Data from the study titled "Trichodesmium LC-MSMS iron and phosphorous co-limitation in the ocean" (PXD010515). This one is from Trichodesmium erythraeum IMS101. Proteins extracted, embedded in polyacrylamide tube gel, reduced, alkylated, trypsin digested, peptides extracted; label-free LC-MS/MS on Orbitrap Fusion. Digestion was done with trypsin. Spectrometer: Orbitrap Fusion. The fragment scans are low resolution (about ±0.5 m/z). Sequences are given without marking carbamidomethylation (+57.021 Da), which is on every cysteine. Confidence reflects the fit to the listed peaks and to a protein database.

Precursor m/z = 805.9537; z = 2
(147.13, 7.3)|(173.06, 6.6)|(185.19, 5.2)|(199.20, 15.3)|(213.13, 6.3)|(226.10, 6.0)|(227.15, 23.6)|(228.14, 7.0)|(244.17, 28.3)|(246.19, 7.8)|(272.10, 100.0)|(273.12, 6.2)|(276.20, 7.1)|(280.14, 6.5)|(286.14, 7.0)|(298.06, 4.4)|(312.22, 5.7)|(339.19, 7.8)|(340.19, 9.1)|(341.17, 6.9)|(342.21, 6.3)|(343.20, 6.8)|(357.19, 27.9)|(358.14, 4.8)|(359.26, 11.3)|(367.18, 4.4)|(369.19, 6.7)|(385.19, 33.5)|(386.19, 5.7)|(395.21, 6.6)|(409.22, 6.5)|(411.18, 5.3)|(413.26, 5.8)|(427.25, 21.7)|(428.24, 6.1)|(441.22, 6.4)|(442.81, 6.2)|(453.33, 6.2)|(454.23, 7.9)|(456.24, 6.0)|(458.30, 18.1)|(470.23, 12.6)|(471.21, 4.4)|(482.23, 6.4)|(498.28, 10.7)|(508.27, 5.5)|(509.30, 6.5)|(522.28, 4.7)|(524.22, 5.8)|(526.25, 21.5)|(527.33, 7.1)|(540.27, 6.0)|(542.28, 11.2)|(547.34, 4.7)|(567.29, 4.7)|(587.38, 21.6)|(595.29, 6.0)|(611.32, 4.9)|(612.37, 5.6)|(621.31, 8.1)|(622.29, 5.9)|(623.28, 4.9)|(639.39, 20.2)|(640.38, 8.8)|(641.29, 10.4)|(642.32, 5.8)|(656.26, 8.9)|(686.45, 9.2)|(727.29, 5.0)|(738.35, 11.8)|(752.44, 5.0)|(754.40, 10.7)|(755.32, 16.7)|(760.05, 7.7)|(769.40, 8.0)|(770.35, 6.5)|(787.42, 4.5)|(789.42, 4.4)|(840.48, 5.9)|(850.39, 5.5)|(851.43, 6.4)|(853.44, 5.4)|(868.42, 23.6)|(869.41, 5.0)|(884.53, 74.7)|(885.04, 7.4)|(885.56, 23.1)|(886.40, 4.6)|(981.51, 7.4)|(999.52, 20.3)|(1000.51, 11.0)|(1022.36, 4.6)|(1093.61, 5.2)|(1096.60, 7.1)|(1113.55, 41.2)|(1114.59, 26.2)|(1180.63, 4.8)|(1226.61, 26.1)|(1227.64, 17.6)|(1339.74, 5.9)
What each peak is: 272.10 (b3), 884.53 (y8), 1113.55 (y10), 385.19 (b4), 244.17 (a3), 357.19 (a4), 1114.59 (y10 isotope), 1226.61 (y11), 587.38 (y5), 999.52 (y9), 458.30 (y4), 1227.64 (y11 isotope), 470.23 (a5), 359.26 (y3), 1000.51 (y9 isotope), 498.28 (b5), 686.45 (y6), 769.40 (y7-H2O), 246.19 (y2), 981.51 (y9-H2O), 147.13 (y1), 1096.60 (y10-NH3), 173.06 (b2), 595.29 (b6-NH3), 1339.74 (y12), 386.19 (b4 isotope), 612.37 (b6), 727.29 (b7), 787.42 (y7), 367.18 (b4-H2O)
Rank 1: N(deam)GVILNDPTVEVLVK
Match probability: 98%
PTMs: deamidation on N1
Formula: C72H123N17O24
Calculated mass: 1609.8927 Da
Share of listed intensity explained: 50%
Bond coverage: 13 of 14
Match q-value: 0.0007
Species: Trichodesmium erythraeum
Neutral mass: 1609.893 Da
Stretches of unproven order: N1-G2